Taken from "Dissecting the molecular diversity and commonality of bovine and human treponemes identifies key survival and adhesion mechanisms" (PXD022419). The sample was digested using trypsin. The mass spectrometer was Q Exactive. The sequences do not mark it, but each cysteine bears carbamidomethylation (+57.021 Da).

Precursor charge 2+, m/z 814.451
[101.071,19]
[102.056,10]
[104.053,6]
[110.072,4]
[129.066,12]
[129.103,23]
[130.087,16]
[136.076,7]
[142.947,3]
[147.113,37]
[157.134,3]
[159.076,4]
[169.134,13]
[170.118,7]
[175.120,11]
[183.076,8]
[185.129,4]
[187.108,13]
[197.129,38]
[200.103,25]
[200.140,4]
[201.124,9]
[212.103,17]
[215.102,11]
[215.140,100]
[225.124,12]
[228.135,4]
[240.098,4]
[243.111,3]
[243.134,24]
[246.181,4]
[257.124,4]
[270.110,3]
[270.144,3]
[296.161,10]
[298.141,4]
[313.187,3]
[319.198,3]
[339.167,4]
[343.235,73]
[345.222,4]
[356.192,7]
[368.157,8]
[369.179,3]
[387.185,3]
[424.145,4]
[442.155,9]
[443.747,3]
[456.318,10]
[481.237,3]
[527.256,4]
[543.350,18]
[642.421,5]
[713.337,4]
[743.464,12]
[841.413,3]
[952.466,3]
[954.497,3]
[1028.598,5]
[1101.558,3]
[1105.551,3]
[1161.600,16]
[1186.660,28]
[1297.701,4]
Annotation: a2 = 215.140, y3 = 343.235, PV internal = 197.129, y1 = 147.113, y12 = 1186.660, AQ internal = 200.103, b2 = 243.134, y1-H2O = 129.103, immonium Q = 101.071, y5 = 543.350, y1-NH3 = 130.087, PV-CO internal = 169.134, VS internal = 187.108, y7 = 743.464, b2-H2O = 225.124, y4 = 456.318, b3-H2O = 296.161, a1 = 102.056, TV internal = 201.124, y10 = 1028.598, y6 = 642.421, GT internal = 159.076, IA internal = 185.129, y13-NH3 = 1297.701, y2 = 246.181, AQG internal = 257.124, IAQ internal = 313.187, IA-CO internal = 157.134, TGDL internal = 387.185, b5-H2O = 481.237
Suggested sequence: EIAQGTGDLTVSLPVK (0.99)
Monoisotopic mass: 1626.8829 Da; Bonds covered: 10 of 15; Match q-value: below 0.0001; From protein: Methyl-accepting chemotaxis protein (HMPREF9195_00141, A0AA87NTB4)